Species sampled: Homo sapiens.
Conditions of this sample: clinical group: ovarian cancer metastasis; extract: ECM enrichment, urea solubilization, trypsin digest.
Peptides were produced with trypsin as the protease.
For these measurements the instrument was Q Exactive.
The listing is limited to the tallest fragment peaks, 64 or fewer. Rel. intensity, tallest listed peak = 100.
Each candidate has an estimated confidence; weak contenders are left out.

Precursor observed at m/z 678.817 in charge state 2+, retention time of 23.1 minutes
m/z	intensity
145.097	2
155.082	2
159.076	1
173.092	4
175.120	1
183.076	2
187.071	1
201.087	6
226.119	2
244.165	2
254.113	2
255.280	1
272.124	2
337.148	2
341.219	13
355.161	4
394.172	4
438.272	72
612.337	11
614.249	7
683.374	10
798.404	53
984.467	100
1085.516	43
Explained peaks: y(2) +PK (244.17) | y(3) +P (341.22) | y(4) +P (438.27) | y(6) +SS (612.34) | y(7) +A (683.37) | y(8) +D (798.40) | y(10) +GE (984.47) | y(11) +T (1085.52) | b(2) +EA (201.09) | b(3) +A (272.12) | b(2)-H2O (183.08) | b(3)-H2O (254.11) | b(4)-H2O (355.16) | a(2) (173.09) | internal TG (159.08) | internal GE (187.07)
Sequences that fit:
- EAATGEDASSPPPK	confident
Chemical formula: C56H89N15O24
Monoisotopic mass: 1355.6205 Da
Explained intensity: 94%
Protein match: Synaptic vesicle membrane protein VAT-1 homolog (VAT1, Q99536)
Location: 9-22
Peptide ends: one end was not made by the enzyme
Residues whose order the peaks leave open: E1-A2, G5-E6, P13-K14